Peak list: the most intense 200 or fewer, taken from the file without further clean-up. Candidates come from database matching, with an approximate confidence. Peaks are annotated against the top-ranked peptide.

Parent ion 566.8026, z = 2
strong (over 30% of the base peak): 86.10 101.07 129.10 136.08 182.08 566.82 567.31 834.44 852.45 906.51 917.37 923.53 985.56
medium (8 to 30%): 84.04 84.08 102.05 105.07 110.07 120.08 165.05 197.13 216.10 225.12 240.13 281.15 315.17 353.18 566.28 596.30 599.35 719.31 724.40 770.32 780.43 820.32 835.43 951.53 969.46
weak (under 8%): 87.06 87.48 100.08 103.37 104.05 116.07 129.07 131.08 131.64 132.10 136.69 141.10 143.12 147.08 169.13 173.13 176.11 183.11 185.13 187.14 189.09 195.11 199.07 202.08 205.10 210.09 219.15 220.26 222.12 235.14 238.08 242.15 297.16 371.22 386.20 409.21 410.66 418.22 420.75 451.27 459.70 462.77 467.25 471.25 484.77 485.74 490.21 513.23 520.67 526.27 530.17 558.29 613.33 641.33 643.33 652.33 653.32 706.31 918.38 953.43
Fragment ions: 84.04 [a1] | 84.08 [immonium K-NH3] | 86.10 [immonium L/I] | 101.07 [immonium Q] | 136.08 [immonium Y] | 182.08 [y1] | 197.13 [a2] | 225.12 [b2] | 242.15 [internal LQ] | 281.15 [y2] | 353.18 [b3] | 409.21 [y3] | 471.25 [internal DKQV] | 558.29 [precursor-NH3(2+)] | 596.30 [b5] | 652.33 [y5] | 724.40 [b6] | 780.43 [y6] | 834.44 [b7-H2O] | 835.43 [b7-NH3] | 923.53 [a8] | 951.53 [b8]
Proposed sequence: (-17.03)-QLQKDKQVY
ID confidence: confident, 99%
Calculated mass: 1131.5924 Da
Precursor mass error: -1.6 ppm
Bond coverage: 7 of 8
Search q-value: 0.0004
Source protein: Guanine nucleotide-binding protein G(s) subunit alpha isoforms short (GNAS, P63092)
Residues: 29-37
Precursor neutral mass: 1131.591 Da
Stretches of unproven order: Q1-L2

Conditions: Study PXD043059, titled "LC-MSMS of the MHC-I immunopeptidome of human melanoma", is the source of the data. Species sampled: Homo sapiens. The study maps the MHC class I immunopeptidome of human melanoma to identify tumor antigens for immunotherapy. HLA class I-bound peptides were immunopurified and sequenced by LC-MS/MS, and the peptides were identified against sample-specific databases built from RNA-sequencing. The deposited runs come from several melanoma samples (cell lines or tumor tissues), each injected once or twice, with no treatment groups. Sample conditions: extract: MHC class I immunoprecipitated peptides. Enzyme field: none; sample not digested. Run on orbitrap.